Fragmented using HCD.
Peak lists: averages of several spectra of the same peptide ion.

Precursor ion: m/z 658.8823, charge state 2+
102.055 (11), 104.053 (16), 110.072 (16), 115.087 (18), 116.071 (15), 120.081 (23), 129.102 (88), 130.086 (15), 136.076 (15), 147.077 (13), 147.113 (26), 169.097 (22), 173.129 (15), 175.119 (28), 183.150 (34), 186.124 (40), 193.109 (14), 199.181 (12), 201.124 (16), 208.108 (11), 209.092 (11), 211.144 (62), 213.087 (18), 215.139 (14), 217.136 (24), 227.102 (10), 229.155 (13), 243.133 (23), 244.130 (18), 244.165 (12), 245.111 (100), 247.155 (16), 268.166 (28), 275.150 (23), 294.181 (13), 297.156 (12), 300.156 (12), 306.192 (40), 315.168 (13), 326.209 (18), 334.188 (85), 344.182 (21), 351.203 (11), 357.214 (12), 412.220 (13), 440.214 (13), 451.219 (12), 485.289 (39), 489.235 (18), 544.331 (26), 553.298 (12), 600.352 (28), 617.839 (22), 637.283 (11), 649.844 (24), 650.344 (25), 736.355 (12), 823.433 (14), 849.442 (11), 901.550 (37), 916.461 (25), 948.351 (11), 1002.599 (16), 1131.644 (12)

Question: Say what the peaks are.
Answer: {"102.06": "immonium E", "120.08": "immonium F", "129.10": "y1-H2O", "130.09": "y1-NH3", "147.11": "y1", "169.10": "b2-NH3", "186.12": "b2", "294.18": "y2", "297.16": "b3-H2O", "315.17": "b3", "351.20": "y3", "901.55": "y8", "1002.60": "y9", "1131.64": "y10"}

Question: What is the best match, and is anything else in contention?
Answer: GKETPINLLGFK
Chance of being right: 99%

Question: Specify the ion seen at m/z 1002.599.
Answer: Identity of m/z 1002.599: y9 - the last 9 residues (TPINLLGFK), charge 1+.

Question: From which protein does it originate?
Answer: Deferrochelatase (efeB, P31545), residues 223 to 234.

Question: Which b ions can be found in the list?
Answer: b2 and b3.

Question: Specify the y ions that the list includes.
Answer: y1, y2, y3, y8, y9 and y10.